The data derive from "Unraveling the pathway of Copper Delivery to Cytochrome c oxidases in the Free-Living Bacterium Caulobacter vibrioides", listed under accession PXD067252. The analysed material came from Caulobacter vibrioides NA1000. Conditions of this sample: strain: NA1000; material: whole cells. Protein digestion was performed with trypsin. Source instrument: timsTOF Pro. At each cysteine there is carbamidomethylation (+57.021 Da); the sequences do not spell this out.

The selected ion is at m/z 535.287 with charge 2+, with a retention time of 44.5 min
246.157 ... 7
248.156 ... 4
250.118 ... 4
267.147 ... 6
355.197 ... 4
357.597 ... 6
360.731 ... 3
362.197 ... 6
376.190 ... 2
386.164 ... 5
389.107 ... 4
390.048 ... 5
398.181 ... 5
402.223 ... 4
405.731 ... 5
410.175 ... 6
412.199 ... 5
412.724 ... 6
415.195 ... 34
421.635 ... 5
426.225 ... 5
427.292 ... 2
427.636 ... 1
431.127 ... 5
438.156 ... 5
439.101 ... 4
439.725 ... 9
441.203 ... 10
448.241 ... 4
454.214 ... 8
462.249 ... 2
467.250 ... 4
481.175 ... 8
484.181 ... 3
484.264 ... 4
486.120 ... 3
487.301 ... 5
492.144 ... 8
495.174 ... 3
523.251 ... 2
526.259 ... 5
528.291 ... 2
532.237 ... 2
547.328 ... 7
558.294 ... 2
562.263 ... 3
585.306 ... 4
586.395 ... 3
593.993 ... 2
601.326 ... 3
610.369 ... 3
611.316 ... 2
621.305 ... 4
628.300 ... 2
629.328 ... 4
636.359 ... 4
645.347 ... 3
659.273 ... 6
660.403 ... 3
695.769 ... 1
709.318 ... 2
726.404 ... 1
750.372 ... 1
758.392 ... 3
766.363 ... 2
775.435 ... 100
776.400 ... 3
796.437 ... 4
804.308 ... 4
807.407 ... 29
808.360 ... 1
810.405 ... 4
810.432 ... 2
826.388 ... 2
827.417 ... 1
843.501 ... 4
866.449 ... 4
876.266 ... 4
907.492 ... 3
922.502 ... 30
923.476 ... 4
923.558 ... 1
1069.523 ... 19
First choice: FFDLWITK
Probability correct: 99%
PTMs: none | Chemical formula: C55H76N10O12 | Theoretical neutral mass: 1068.5644 Da | Bond coverage: 6 of 7 | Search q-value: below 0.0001 | Protein's organism: Caulobacter vibrioides | Neutral mass: 1068.559 Da
Fragment ions: y(6) = 775.435 | internal DLW = 415.195 | y(7) = 922.502 | y(4) = 547.328 | a(2) = 267.147 | b(3) = 410.175 | b(7) = 923.476 | y(2) = 248.156 | internal FDLW = 562.263 | y(5) = 660.403 | b(4) = 523.251